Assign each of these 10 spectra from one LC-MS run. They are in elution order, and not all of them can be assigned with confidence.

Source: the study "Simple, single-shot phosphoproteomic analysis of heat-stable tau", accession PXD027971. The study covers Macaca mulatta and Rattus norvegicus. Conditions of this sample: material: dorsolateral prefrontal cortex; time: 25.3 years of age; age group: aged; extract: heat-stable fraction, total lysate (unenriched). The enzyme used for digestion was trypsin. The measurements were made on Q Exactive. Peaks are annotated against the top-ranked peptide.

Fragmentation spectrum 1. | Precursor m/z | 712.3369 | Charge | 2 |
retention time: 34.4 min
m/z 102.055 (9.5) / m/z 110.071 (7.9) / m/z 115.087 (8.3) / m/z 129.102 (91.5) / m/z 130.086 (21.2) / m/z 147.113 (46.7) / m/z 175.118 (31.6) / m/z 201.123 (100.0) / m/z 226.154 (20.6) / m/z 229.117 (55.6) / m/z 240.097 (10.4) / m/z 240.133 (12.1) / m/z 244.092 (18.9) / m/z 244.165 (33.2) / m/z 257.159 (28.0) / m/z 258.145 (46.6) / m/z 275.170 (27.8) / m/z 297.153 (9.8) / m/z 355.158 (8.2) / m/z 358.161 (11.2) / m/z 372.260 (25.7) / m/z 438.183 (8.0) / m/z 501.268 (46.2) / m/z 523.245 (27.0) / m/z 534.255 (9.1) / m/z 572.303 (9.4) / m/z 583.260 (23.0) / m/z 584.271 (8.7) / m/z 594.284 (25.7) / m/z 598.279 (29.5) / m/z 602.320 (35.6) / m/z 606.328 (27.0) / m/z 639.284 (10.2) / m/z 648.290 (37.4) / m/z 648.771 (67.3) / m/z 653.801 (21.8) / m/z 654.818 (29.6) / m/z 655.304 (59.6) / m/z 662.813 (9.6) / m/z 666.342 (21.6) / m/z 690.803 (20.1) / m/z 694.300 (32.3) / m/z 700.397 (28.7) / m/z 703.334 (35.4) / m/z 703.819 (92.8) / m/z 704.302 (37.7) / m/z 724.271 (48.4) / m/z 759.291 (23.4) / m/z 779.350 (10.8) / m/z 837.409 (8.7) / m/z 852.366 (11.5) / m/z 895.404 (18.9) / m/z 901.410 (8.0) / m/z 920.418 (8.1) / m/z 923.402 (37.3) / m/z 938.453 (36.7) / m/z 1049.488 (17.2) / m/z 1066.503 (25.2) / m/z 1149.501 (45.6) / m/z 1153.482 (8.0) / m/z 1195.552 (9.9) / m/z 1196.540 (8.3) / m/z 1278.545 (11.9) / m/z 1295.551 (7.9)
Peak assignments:
147.113 y(1)
275.170 y(2)
501.268 y(4)
572.303 y(5)
700.397 y(6)
837.409 y(7)
938.453 y(8)
1066.503 y(9)
1195.552 y(10)
598.279 y(10) 2+
654.818 y(11) 2+
229.117 b(2)
358.161 b(3)
724.271 b(6)
852.366 b(7)
923.402 b(8)
1149.501 b(10)
639.284 b(11) 2+
129.102 y(1)-H2O
130.086 y(1)-NH3
257.159 y(2)-H2O
258.145 y(2)-NH3
1049.488 y(9)-NH3
201.123 a(2)
895.404 a(8)
703.334 prec-H2O 2+
703.819 prec-NH3 2+
355.158 int. PEQ
102.055 imm(E)
Peptide: DLEQTDKAPEQK + a sodium ion in place of a proton (+21.982 Da) (site open)
Estimated confidence: 90%
Precursor neutral mass: 1422.659 Da

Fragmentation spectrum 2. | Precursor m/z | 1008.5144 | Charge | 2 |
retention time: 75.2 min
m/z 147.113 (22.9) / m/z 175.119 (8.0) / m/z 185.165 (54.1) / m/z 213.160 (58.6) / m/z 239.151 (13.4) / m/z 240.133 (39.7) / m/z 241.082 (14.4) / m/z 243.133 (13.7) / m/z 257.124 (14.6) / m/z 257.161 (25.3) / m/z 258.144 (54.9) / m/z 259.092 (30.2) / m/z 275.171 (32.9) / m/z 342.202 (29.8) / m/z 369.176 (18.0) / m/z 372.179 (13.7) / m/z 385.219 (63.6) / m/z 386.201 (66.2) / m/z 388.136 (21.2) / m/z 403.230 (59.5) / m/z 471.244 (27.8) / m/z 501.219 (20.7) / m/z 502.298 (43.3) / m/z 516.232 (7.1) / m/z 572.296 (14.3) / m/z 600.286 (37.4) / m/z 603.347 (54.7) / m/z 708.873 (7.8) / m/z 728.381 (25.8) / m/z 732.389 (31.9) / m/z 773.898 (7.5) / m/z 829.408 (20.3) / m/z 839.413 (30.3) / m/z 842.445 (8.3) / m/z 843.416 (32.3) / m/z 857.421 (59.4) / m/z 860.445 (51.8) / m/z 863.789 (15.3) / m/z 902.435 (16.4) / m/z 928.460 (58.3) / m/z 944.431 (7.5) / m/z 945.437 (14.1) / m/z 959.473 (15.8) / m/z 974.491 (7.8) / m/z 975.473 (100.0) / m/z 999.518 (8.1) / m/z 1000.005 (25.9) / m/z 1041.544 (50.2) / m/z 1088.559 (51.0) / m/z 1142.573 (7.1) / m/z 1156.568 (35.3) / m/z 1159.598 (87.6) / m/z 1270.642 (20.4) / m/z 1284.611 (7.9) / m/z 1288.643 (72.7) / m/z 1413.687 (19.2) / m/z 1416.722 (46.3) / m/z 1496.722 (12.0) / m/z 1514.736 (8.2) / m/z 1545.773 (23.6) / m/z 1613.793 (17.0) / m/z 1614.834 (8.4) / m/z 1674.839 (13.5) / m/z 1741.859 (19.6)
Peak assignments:
147.113 y(1)
275.171 y(2)
403.230 y(3)
502.298 y(4)
603.347 y(5)
732.389 y(6)
860.445 y(7)
975.473 y(8)
1088.559 y(9)
1159.598 y(10)
1288.643 y(11)
1416.722 y(12)
708.873 y(12) 2+
1545.773 y(13)
1674.839 y(14)
902.435 y(15) 2+
213.160 b(2)
342.202 b(3)
471.244 b(4)
600.286 b(5)
728.381 b(6)
857.421 b(7)
928.460 b(8)
1041.544 b(9)
1156.568 b(10)
1413.687 b(12)
1514.736 b(13)
1613.793 b(14)
1741.859 b(15)
257.161 y(2)-H2O
258.144 y(2)-NH3
385.219 y(3)-H2O
386.201 y(3)-NH3
842.445 y(7)-H2O
843.416 y(7)-NH3
1142.573 y(10)-NH3
1270.642 y(11)-H2O
829.408 y(14)-NH3 2+
839.413 b(7)-H2O
1496.722 b(13)-H2O
185.165 a(2)
572.296 a(5)
1000.005 prec-NH3 2+
241.082 int. EE-H2O
243.133 int. LE
257.124 int. QQ
259.092 int. EE
372.179 int. LEE
388.136 int. EEE
501.219 int. LEEE
516.232 int. EEEK
Peptide: VLEEEKEAIN[+0.9840]QETVQQK
Estimated confidence: 99%
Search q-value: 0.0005; Precursor neutral mass: 2015.014 Da

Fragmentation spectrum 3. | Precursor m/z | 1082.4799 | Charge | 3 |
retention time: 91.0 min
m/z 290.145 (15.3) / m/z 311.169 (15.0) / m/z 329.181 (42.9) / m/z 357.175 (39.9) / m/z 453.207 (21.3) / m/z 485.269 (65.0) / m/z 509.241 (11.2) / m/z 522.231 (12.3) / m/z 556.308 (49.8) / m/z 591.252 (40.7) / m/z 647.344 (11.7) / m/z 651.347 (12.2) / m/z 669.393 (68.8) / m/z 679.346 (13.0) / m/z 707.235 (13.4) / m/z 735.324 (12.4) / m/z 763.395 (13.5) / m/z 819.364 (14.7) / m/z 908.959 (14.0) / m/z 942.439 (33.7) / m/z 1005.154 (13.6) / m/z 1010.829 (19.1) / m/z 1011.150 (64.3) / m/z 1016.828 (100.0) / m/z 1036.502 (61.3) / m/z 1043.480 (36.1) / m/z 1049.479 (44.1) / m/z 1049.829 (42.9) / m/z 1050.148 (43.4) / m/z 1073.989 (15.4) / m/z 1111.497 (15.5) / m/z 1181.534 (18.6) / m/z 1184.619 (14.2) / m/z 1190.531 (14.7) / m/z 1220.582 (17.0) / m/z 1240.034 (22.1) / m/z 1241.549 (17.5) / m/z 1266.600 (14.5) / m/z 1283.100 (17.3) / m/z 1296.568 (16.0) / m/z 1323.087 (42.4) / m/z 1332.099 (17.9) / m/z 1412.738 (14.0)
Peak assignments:
290.145 y(2)
453.207 y(3)
707.235 y(5)
329.181 b(3)
485.269 b(5)
556.308 b(6)
669.393 b(7)
1184.619 b(13)
1412.738 b(15)
522.231 y(4)-H3PO4
311.169 b(3)-H2O
1049.479 prec-H3PO4 3+
357.175 int. AEGV
Peptide: KAEGVALTNATGAVESTSQAGDRGS[+79.9663]VSS[+79.9663]YDR picked at isotope +1
Estimated confidence: 25%
Alternative assignments: KAEGVALTNATGAVESTS[+79.9663]QAGDRGSVSS[+79.9663]YDR picked at isotope +1, probability 15%; KAEGVALTNATGAVES[+79.9663]TSQAGDRGSVSS[+79.9663]YDR picked at isotope +1, probability 15%; KAEGVALTNATGAVESTSQAGDRGSVS[+79.9663]S[+79.9663]YDR picked at isotope +1, probability 10%
Too few site-determining ions to place the modification firmly.
Precursor neutral mass: 3244.418 Da (M+1 peak)

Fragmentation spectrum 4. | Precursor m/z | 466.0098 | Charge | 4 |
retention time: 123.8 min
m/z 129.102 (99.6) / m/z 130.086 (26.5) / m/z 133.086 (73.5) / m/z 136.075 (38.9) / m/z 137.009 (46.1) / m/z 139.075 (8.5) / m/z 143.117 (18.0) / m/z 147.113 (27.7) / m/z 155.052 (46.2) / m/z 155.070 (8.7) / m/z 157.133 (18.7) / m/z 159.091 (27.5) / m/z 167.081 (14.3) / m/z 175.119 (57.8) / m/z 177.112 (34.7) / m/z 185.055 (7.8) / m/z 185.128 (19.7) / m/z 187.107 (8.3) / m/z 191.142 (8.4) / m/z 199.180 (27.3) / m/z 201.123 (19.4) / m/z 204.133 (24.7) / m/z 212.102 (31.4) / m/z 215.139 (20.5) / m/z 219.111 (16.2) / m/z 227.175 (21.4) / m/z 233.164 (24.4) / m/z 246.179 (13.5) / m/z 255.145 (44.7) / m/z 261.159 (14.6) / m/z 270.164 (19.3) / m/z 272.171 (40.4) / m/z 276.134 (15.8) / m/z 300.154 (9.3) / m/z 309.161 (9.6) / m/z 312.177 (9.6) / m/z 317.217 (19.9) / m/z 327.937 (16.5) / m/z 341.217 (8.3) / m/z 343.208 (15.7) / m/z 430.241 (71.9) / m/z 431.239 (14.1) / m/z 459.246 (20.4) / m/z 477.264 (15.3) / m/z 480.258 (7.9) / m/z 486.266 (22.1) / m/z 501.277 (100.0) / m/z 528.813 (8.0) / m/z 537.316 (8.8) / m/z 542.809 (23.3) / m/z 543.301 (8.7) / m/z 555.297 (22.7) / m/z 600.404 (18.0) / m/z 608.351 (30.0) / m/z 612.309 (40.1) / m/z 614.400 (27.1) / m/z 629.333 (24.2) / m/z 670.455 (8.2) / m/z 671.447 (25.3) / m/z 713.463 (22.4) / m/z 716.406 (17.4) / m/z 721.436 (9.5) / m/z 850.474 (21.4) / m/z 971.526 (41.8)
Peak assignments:
175.119 y(1)
272.171 y(2)
343.208 y(3)
430.241 y(4)
501.277 y(5)
629.333 y(6)
129.102 b(2) 2+
716.406 b(6)
971.526 b(9)
486.266 b(9) 2+
542.809 b(10) 2+
255.145 y(2)-NH3
612.309 y(6)-NH3
477.264 b(9)-H2O 2+
Peptide: KKFTPNPSAIFQASAPR picked at isotope +1
Estimated confidence: 99%
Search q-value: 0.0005; Precursor neutral mass: 1860.010 Da (M+1 peak)

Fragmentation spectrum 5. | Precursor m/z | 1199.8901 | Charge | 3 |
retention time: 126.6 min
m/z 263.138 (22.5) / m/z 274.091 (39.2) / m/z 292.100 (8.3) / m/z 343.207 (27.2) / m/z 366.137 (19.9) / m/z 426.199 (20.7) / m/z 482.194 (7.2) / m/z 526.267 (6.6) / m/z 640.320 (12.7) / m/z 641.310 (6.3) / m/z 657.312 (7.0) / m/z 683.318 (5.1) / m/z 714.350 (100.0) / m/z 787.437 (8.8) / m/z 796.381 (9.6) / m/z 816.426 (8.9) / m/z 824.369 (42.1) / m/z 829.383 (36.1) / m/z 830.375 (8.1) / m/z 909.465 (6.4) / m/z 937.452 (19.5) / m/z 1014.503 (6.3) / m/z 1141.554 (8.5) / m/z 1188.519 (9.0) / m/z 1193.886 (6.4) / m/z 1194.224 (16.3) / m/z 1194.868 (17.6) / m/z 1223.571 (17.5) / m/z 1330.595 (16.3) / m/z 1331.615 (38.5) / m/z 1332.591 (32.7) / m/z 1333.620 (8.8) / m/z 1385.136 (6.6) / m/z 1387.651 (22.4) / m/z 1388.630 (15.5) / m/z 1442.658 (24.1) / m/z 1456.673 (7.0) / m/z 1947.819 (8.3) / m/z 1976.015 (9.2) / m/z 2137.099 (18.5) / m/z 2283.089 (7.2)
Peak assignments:
343.207 y(3)
714.350 y(7)
829.383 y(8)
1014.503 y(10)
1332.591 y(14)
1330.595 y(26) 2+
263.138 b(2)
426.199 b(3)
824.369 b(6)
937.452 b(7)
1223.571 b(10)
1193.886 prec-NH3 3+
1194.224 prec-NH3 3+ isotope
Peptide: VYYFNHITNASQWERPSGNSSSGGKN[+0.9840]GQGEPAR picked at isotope +1
Estimated confidence: 90%
Precursor neutral mass: 3596.648 Da (M+1 peak)

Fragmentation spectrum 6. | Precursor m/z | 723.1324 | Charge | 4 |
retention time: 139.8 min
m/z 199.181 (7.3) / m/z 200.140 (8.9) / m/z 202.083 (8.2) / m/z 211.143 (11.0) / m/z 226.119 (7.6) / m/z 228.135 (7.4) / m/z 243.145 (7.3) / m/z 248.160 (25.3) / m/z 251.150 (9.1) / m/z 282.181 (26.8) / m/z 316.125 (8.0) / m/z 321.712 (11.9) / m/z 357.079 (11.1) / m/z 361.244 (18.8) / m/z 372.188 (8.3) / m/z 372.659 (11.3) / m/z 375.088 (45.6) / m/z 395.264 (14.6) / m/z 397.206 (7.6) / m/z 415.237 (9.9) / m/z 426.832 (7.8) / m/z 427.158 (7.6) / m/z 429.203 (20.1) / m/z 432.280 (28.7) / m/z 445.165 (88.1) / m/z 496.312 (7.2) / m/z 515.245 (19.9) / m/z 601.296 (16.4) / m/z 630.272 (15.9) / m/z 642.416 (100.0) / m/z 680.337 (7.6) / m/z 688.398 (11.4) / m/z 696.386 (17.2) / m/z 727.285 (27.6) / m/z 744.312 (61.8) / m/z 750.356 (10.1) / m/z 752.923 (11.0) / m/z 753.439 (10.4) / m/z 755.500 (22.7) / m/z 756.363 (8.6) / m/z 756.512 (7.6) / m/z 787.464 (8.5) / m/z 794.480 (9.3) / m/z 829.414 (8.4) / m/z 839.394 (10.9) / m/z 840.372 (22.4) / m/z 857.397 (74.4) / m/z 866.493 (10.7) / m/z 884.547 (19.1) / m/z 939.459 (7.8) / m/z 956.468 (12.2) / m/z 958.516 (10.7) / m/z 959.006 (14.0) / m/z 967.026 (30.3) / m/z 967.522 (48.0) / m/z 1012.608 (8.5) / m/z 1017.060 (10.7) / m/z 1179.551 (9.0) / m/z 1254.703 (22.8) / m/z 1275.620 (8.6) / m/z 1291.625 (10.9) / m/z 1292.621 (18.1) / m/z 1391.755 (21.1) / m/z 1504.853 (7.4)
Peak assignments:
248.160 y(2)
361.244 y(3)
432.280 y(4)
642.416 y(6)
321.712 y(6) 2+
755.500 y(7)
884.547 y(8)
1012.608 y(9)
1254.703 y(11)
1391.755 y(12)
696.386 y(12) 2+
1504.853 y(13)
752.923 y(13) 2+
866.493 y(15) 2+
967.522 y(17) 2+
1017.060 y(18) 2+
243.145 b(2)
372.188 b(3)
630.272 b(5)
744.312 b(6)
372.659 b(6) 2+
857.397 b(7)
429.203 b(7) 2+
956.468 b(8)
939.459 b(16) 2+
958.516 y(17)-H2O 2+
959.006 y(17)-NH3 2+
226.119 b(2)-NH3
727.285 b(6)-NH3
839.394 b(7)-H2O
840.372 b(7)-NH3
200.140 int. NL-CO
211.143 int. LP
228.135 int. NL
251.150 int. LH
282.181 int. PIA
395.264 int. LPIA
496.312 int. PIALT
Peptide: NKEEENLVSN[+0.9840]NILHNQQELPIALTK
Estimated confidence: 70%
Alternative assignments: NKEEENLVSNNILHNQQELPIALTK picked at isotope +1, probability 20%; NKEEENLVSNN[+0.9840]ILHNQQELPIALTK, probability 10%
Precursor neutral mass: 2888.500 Da

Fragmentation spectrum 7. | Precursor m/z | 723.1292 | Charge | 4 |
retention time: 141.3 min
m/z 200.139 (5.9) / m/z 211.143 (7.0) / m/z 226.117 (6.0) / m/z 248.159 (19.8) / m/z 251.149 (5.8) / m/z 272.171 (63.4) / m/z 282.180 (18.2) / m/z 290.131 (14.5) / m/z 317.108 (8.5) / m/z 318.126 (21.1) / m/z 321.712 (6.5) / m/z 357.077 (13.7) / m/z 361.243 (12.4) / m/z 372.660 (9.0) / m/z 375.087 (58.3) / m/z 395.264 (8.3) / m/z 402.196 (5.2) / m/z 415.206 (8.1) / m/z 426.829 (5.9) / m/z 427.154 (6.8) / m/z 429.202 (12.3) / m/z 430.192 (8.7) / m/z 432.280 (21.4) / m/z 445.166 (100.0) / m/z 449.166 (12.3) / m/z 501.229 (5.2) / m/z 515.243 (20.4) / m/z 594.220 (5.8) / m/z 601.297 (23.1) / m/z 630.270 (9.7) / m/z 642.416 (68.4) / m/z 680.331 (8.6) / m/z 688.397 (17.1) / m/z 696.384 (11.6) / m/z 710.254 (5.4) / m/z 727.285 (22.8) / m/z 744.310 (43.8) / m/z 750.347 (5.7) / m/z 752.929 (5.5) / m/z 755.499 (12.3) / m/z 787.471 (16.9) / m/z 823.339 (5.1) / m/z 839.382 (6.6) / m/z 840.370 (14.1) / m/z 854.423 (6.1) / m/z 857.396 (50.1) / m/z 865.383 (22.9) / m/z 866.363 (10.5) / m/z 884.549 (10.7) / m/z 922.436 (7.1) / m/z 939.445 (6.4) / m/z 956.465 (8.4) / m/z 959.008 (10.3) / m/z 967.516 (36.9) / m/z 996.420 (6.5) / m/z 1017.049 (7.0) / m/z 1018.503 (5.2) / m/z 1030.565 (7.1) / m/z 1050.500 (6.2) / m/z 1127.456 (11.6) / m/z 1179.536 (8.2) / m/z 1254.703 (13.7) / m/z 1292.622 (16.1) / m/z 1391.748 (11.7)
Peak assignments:
248.159 y(2)
361.243 y(3)
432.280 y(4)
642.416 y(6)
321.712 y(6) 2+
755.499 y(7)
884.549 y(8)
1254.703 y(11)
1391.748 y(12)
696.384 y(12) 2+
752.929 y(13) 2+
967.516 y(17) 2+
1017.049 y(18) 2+
501.229 b(4)
630.270 b(5)
744.310 b(6)
372.660 b(6) 2+
857.396 b(7)
429.202 b(7) 2+
956.465 b(8)
939.445 b(16) 2+
959.008 y(17)-NH3 2+
226.117 b(2)-NH3
727.285 b(6)-NH3
839.382 b(7)-H2O
840.370 b(7)-NH3
211.143 int. LP
251.149 int. LH
282.180 int. PIA
317.108 int. SN[+0.9840]N
395.264 int. LPIA
430.192 int. SN[+0.9840]NI
Peptide: NKEEENLVSN[+0.9840]NILHNQQELPIALTK
Estimated confidence: 50%
Alternative assignments: NKEEENLVSNN[+0.9840]ILHNQQELPIALTK, probability 45%
Too few site-determining ions to place the modification firmly.
Precursor neutral mass: 2888.488 Da

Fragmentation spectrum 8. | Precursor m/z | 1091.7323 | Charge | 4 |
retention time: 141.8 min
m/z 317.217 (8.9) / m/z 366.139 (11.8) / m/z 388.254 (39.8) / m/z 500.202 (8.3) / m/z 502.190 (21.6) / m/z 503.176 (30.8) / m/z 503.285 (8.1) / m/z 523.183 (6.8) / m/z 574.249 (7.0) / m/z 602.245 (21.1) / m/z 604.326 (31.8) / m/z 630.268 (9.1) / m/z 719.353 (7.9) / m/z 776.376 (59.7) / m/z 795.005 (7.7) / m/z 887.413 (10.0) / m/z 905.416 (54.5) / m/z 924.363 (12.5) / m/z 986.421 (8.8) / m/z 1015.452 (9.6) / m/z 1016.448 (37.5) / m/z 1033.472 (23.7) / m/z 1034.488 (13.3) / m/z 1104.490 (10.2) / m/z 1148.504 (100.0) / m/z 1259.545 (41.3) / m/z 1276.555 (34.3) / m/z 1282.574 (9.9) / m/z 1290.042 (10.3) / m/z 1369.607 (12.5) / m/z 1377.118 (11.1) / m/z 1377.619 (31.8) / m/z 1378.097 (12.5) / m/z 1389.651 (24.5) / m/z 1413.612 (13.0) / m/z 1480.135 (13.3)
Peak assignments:
317.217 y(3)
388.254 y(4)
503.285 y(5)
604.326 y(6)
719.353 y(7)
776.376 y(8)
905.416 y(9)
1033.472 y(10)
1148.504 y(11)
1276.555 y(12)
1389.651 y(13)
1290.042 b(23) 2+
887.413 y(9)-H2O
1015.452 y(10)-H2O
1016.448 y(10)-NH3
1259.545 y(12)-NH3
630.268 y(12)-NH3 2+
502.190 b(4)-H2O
503.176 b(4)-NH3
602.245 b(5)-NH3
924.363 b(17)-H2O 2+
1413.612 b(25)-NH3 2+
Peptide: QEFDVMEDHAGTYGLGDRKDQEGYTMLQDQEGDTDAGLK picked at isotope +1
Estimated confidence: 85%
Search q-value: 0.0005; Precursor neutral mass: 4362.900 Da (M+1 peak)

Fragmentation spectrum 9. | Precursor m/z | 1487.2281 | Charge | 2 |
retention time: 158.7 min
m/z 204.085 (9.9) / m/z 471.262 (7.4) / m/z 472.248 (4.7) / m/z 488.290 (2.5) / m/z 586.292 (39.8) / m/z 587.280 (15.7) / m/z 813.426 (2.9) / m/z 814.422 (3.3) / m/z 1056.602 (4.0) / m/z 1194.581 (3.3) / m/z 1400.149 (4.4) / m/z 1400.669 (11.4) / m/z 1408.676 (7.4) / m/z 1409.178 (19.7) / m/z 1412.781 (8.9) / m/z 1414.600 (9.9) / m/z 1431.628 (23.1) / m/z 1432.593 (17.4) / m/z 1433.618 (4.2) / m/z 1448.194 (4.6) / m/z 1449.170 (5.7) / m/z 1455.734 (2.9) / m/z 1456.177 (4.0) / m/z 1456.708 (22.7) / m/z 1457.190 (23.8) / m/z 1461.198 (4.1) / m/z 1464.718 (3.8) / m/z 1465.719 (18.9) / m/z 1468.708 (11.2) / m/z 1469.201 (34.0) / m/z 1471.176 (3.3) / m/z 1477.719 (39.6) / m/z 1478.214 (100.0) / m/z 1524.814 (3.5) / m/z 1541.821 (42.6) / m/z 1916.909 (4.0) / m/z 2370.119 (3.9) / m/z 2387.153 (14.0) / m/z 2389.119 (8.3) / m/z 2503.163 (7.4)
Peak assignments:
1056.602 y(10)
1412.781 y(13)
1541.821 y(14)
1916.909 y(17)
2387.153 y(21)
1408.676 y(25) 2+
471.262 b(4)
586.292 b(5)
813.426 b(7)
1431.628 b(12)
1524.814 y(14)-NH3
2370.119 y(21)-NH3
1400.149 y(25)-NH3 2+
1414.600 b(12)-NH3
1477.719 prec-H2O 2+
1478.214 prec-NH3 2+
814.422 b(7) isotope
1409.178 y(25) 2+ isotope
Peptide: RVTNDARENEMDENLEQVSGIIGNLR picked at isotope +1
Estimated confidence: 85%
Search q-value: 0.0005; Precursor neutral mass: 2972.442 Da (M+1 peak)

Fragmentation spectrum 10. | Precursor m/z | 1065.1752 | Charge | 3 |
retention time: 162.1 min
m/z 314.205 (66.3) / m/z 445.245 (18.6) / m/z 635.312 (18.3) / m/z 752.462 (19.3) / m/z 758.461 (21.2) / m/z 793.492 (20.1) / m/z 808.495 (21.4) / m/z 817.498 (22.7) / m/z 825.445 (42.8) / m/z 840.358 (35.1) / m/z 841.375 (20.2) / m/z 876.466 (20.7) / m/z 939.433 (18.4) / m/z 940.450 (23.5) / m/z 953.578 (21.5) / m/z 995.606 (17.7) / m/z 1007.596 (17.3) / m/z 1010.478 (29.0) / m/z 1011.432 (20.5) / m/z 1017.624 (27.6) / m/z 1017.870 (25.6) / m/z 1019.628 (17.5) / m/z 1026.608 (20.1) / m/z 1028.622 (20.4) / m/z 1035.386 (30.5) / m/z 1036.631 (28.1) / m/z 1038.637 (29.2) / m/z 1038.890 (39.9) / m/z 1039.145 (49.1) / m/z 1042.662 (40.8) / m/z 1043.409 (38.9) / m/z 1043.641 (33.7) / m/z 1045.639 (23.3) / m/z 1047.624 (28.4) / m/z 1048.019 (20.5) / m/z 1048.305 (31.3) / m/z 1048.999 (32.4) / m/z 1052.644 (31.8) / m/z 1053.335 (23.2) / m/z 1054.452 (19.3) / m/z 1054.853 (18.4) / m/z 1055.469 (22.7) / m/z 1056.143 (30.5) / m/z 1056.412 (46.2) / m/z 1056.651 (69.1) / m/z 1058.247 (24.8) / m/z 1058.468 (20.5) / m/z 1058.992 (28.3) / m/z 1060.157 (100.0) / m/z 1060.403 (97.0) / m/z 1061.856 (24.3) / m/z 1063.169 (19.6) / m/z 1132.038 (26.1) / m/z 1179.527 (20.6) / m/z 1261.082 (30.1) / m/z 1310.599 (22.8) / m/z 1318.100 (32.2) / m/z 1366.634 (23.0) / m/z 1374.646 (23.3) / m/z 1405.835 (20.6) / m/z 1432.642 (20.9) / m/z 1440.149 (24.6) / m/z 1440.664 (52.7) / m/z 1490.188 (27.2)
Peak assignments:
635.312 y(5)
876.466 y(7)
1179.527 y(10)
1132.038 y(19) 2+
1318.100 y(22) 2+
1374.646 y(23) 2+
1440.149 y(24) 2+
314.205 b(3)
445.245 b(4)
Peptide: TLVMLDEQGEQLERIEEGMDQINKDMK picked at isotope +1
Estimated confidence: 65%
Alternative assignments: TLVMLDEQ[+0.9840]GEQLERIEEGMDQINKDMK, probability 20%
Deamidation and a 13C precursor both add about 1 Da.
Precursor neutral mass: 3192.504 Da (M+1 peak)